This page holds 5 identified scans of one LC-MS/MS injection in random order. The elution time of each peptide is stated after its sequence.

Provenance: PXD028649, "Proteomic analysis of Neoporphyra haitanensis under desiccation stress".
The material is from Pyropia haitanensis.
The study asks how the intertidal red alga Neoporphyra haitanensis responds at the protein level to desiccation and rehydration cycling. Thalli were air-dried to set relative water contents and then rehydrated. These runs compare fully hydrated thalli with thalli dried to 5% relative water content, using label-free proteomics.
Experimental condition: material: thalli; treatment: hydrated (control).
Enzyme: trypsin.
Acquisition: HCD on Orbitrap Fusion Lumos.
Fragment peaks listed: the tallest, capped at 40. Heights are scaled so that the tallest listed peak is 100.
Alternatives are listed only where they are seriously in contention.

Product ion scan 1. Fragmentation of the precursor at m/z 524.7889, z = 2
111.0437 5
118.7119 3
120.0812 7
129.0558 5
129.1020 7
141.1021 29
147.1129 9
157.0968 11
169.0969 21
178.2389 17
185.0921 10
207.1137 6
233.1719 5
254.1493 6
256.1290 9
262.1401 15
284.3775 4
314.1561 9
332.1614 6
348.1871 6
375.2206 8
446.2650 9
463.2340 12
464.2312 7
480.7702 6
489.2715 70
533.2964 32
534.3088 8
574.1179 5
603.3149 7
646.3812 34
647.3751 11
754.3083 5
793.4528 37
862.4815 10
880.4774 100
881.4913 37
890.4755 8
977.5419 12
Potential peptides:
1. APSFLSALDK	0.99
Peak assignments: 120.0812 (imm(F)) | 129.1020 (y(1)-H2O) | 141.1021 (a(2)) | 147.1129 (y(1)) | 157.0968 (internal-PS-CO) | 169.0969 (b(2)) | 185.0921 (internal-PS) | 256.1290 (b(3)) | 262.1401 (y(2)) | 332.1614 (internal-PSF) | 375.2206 (y(3)) | 446.2650 (y(4)) | 489.2715 (y(9)^2) | 533.2964 (y(5)) | 603.3149 (b(6)) | 646.3812 (y(6)) | 793.4528 (y(7)) | 862.4815 (y(8)-H2O) | 880.4774 (y(8)) | 977.5419 (y(9))
Recorded at 44.8 min

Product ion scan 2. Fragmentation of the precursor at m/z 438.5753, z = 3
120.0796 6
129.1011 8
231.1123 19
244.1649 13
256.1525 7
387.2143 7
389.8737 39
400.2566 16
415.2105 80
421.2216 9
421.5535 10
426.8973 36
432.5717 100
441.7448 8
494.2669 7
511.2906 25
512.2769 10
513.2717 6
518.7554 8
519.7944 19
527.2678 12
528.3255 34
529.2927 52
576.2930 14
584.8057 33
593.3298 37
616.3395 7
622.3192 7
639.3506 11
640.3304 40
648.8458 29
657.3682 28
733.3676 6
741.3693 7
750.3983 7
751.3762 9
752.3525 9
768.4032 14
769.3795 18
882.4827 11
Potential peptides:
1. QFRPQEQRPK	0.99
Peak assignments: 120.0796 (imm(F)) | 129.1011 (y(1)-H2O) | 244.1649 (y(2)) | 256.1525 (y(4)-NH3^2) | 415.2105 (b(3)-NH3) | 432.5717 (parent-H2O^3) | 441.7448 (y(7)^2) | 519.7944 (y(8)^2) | 527.2678 (b(8)-NH3^2) | 528.3255 (y(4)) | 529.2927 (b(4)) | 593.3298 (y(9)^2) | 657.3682 (y(5)) | 768.4032 (y(6)-NH3) | 882.4827 (y(7))
Recorded at 7.5 min

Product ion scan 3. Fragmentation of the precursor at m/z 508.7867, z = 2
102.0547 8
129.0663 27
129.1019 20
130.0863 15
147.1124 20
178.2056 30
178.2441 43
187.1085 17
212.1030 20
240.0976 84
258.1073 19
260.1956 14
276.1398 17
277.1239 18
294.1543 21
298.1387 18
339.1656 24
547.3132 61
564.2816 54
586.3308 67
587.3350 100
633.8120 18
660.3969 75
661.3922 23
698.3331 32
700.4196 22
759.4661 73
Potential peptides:
1. EQVLDATIK	0.99
Peak assignments: 102.0547 (a(1)) | 129.1019 (y(1)-H2O) | 130.0863 (y(1)-NH3) | 147.1124 (y(1)) | 240.0976 (b(2)-H2O) | 258.1073 (b(2)) | 260.1956 (y(2)) | 339.1656 (b(3)-H2O) | 547.3132 (y(5)) | 660.3969 (y(6)) | 759.4661 (y(7))
Recorded at 22.7 min

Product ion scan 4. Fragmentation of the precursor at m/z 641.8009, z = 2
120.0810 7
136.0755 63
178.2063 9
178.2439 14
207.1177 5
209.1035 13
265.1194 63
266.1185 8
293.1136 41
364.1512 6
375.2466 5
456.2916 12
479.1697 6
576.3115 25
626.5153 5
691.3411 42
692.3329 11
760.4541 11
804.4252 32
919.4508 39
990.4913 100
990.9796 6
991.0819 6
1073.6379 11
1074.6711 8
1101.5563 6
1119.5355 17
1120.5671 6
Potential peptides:
1. YEADIDNSISR	0.99
Peak assignments: 136.0755 (imm(Y)) | 265.1194 (a(2)) | 293.1136 (b(2)) | 364.1512 (b(3)) | 576.3115 (y(5)) | 691.3411 (y(6)) | 804.4252 (y(7)) | 919.4508 (y(8)) | 990.4913 (y(9)) | 1119.5355 (y(10))
Recorded at 19.1 min

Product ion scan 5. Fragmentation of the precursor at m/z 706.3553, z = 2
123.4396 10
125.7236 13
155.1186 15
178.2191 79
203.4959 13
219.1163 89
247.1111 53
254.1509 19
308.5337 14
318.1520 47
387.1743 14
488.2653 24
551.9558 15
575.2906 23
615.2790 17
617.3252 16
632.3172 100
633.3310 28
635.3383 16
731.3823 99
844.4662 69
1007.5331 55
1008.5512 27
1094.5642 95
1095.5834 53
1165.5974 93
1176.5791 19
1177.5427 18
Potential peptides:
1. M[+15.9949]VASYLVGSGAGGAR	0.99
Peak assignments: 219.1163 (a(2)) | 247.1111 (b(2)) | 254.1509 (b(3)-CH4SO) | 318.1520 (b(3)) | 387.1743 (b(4)-H2O) | 488.2653 (y(6)) | 575.2906 (y(7)) | 615.2790 (y(8)-NH3) | 632.3172 (y(8)) | 731.3823 (y(9)) | 844.4662 (y(10)) | 1007.5331 (y(11)) | 1094.5642 (y(12)) | 1165.5974 (y(13))
Recorded at 23.7 min